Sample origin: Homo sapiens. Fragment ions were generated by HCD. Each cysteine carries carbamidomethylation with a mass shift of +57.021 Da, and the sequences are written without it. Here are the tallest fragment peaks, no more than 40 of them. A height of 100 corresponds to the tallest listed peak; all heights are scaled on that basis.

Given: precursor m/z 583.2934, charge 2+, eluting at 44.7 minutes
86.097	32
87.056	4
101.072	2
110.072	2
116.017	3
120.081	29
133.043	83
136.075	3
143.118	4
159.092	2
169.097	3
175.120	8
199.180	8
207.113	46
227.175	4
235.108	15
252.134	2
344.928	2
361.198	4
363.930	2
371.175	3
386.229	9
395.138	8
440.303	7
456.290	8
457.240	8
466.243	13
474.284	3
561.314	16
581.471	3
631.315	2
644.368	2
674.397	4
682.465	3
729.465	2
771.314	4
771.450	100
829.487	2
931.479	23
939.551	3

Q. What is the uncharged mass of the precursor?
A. The value is 1164.572 Da, the product of (m/z − 1.00728) and 2.

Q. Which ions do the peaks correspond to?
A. y1+ (175.12) | y2+ (361.20) | y3+ (474.28) | y4+ (561.31) | y5+ (674.40) | y6+ (771.45) | y6++ (386.23) | y7+ (931.48) | y7++ (466.24) | b2+ (235.11) | b3+ (395.14) | y7-H2O++ (457.24) | a2+ (207.11) | internal-CPL (371.18) | L/I immonium (86.10) | F immonium (120.08) | C(cam) immonium (133.04) | W immonium (159.09)

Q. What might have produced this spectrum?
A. SFCPLSLWR, very strong, 99%

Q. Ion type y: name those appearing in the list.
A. y1, y2, y3, y4, y5, y6 and y7.

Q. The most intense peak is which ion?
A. Ion y6+ is the peak at m/z 771.450: the last 6 residues (PLSLWR), charge 1+.

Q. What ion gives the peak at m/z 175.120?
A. The m/z 175.120 peak is y1+, meaning the last residue (R), charge 1+.